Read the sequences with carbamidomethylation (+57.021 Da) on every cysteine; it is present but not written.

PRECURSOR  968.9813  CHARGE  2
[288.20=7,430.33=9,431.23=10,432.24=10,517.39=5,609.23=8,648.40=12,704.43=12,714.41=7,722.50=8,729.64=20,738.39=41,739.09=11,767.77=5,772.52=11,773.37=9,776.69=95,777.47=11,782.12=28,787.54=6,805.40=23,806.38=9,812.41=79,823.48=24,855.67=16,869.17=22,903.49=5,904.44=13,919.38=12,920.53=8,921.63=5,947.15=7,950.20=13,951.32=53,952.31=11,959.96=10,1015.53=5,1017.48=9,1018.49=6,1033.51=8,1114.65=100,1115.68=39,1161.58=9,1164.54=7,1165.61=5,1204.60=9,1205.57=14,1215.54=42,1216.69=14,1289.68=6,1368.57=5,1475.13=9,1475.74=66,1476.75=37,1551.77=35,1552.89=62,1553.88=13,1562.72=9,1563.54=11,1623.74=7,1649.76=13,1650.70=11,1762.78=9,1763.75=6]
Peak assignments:
288.20 → y2 +IR
517.39 → y4 +ND
648.40 → y5 +M
776.69 → y6 +Q
904.44 → y7 +Q
1017.48 → y8 +L
1114.65 → y9 +P
1215.54 → y10 +T
1475.74 → y12 +PY
738.39 → y12++
1562.72 → y13 +S
782.12 → y13++
855.67 → y14++ +F
722.50 → b7
823.48 → b8 +T
1033.51 → b10 +PL
1161.58 → b11 +Q
1289.68 → b12 +Q
1649.76 → b15 +MND
1762.78 → b16 +I
704.43 → b7-H2O
805.40 → b8-H2O
1015.53 → b10-H2O
959.96 → precursor-H2O++
806.38 → b8-H2O M+1
1018.49 → y8 M+1
1115.68 → y9 M+1
1216.69 → y10 M+1
1476.75 → y12 M+1
1650.70 → b15 M+1
1763.75 → b16 M+1
Proposed sequence: GGLFSPYTPLQQMNDIR
Estimated probability: 0.99
Modified residues: none | Backbone bonds with an ion: 12 of 16 | From protein: Late secretory pathway protein AVL9 (AVL9, Q12500) | Position in protein: 283-299 | Species: Saccharomyces cerevisiae | Neutral mass: 1935.948 Da | Stretches of unproven order: G1-L3, P6-Y7, N14-D15

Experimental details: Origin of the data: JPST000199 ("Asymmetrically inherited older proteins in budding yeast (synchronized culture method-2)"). The sample derives from Saccharomyces cerevisiae. The study seeks yeast proteins whose older copies are preferentially retained by mother cells at division, which may contribute to replicative aging. Virgin G1 cells were grown through one synchronized cycle while newly synthesized proteins were labelled with stable-isotope amino acids; mother and daughter cells were then separated and their proteomes analysed in three datasets, each fractionated. Sample conditions: run type: fraction series; material: daughter cells; time: one synchronized cell cycle from virgin G1 cells; fraction: 11. The peptides come from proteins digested with trypsin. Measurements were performed with LTQ Orbitrap as the instrument. Fragment tolerance: 0.5 m/z.